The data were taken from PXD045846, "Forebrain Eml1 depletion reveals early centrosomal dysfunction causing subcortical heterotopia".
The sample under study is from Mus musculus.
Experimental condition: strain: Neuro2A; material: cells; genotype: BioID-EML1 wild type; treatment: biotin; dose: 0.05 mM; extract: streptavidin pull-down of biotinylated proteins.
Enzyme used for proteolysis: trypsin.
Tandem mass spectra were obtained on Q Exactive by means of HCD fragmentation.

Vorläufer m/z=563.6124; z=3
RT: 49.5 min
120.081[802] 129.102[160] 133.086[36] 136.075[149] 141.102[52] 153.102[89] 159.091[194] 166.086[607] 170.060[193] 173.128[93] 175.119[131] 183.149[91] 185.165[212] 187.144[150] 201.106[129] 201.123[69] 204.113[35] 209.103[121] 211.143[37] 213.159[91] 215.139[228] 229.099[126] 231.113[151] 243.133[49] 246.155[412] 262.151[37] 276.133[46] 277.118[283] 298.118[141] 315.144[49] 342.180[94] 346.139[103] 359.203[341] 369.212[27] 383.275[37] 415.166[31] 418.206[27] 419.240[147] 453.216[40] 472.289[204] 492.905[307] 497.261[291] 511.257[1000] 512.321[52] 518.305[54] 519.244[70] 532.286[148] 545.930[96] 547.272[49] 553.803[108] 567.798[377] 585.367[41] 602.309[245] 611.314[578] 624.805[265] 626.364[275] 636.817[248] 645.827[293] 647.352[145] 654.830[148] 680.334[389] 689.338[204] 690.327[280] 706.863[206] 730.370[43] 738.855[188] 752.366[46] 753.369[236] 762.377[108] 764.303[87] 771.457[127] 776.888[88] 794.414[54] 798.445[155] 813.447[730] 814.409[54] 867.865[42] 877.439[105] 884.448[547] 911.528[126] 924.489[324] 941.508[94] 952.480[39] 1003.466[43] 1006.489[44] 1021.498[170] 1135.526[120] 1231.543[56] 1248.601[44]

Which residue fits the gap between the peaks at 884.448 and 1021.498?
The difference is 137.050, which corresponds to histidine (H), residue mass 137.059.

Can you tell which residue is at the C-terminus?
Phenylalanine [F].

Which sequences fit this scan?
1) RLLEGEDAHLSSSQF - high

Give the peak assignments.
| m/z | ion |
|---|---|
| 120.081 | Imm-F |
| 166.086 | y1 |
| 276.133 | y2-H2O |
| 277.118 | y2-NH3 |
| 383.275 | b3 |
| 511.257 | b9(2+) |
| 512.321 | b4 |
| 567.798 | b10(2+) |
| 602.309 | b11-H2O(2+) |
| 611.314 | b11(2+) |
| 645.827 | b12-H2O(2+) |
| 654.830 | b12(2+) |
| 689.338 | b13-H2O(2+) |
| 753.369 | b14-H2O(2+) |
| 762.377 | b14(2+) |
| 884.448 | b8 |
| 1021.498 | b9 |

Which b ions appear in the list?
b3, b4, b8, b9, b10, b11, b12 and b14.

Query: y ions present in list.
y1.

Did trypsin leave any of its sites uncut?
1 (after R1).

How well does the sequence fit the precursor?
The computed m/z is 563.6128; the error is therefore -0.7 ppm.